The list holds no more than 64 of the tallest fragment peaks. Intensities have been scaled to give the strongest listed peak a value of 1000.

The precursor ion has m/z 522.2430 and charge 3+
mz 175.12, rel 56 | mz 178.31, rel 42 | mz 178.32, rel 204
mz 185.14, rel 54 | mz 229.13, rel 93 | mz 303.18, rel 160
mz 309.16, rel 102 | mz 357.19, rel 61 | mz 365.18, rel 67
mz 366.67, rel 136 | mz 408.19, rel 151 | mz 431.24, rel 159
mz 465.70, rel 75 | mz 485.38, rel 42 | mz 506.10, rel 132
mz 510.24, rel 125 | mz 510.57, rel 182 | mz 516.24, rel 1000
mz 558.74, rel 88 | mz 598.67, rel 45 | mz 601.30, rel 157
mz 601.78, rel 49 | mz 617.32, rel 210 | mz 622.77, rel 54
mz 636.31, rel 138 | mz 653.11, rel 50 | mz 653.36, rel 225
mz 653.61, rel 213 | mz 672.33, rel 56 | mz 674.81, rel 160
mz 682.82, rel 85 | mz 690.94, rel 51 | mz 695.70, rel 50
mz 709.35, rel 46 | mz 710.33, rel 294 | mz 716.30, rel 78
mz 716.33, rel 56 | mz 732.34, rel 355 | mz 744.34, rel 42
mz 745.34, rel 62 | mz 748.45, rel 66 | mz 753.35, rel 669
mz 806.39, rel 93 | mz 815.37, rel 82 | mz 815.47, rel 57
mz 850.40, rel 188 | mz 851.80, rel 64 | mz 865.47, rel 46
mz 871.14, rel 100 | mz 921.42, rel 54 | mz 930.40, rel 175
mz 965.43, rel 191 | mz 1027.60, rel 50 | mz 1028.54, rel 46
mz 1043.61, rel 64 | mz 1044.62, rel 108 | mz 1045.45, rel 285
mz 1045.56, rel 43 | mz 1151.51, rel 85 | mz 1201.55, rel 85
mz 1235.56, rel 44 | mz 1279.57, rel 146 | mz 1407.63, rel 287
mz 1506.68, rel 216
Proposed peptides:
* EAFRDDVDWQQR | 0.99
Modifications: none
Monoisotopic mass: 1563.7066 Da
Error: +0.4 ppm
Share of listed intensity explained: 57%
Bonds covered: 10 of 11
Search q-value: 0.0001
Peak annotations:
175.12: y_1
303.18: y_2
309.16: y_4++
365.18: c_3
366.67: y_5++
408.19: b_7-H2O++
431.24: y_3
465.70: b_8-H2O++
516.24: p-H2O+++
558.74: b_9-H2O++
601.30: z_4
617.32: y_4
622.77: b_10-H2O++
636.31: c_5
674.81: z_10++
682.82: y_10++
710.33: z_11++
716.30: b_6-H2O
716.33: z_5
732.34: y_5
815.37: b_7-H2O
850.40: c_7
965.43: c_8
1045.45: z_8
1151.51: c_9
1201.55: z_9
1279.57: c_10
1407.63: c_11

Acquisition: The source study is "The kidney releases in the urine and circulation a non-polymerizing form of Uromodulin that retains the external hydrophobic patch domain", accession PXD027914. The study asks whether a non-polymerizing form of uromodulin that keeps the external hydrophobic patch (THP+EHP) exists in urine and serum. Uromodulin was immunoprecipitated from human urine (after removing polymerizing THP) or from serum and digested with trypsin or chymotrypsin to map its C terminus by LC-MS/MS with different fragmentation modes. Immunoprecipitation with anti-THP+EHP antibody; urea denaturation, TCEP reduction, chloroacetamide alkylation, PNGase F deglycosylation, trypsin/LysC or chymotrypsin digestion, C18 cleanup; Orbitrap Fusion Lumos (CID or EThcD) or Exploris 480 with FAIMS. Conditions of this sample: organism: Homo sapiens; method: Orbitrap Fusion Lumos, trypsin digest, EThcD. Proteolysis was carried out with trypsin. Fragmentation was carried out by EThcD.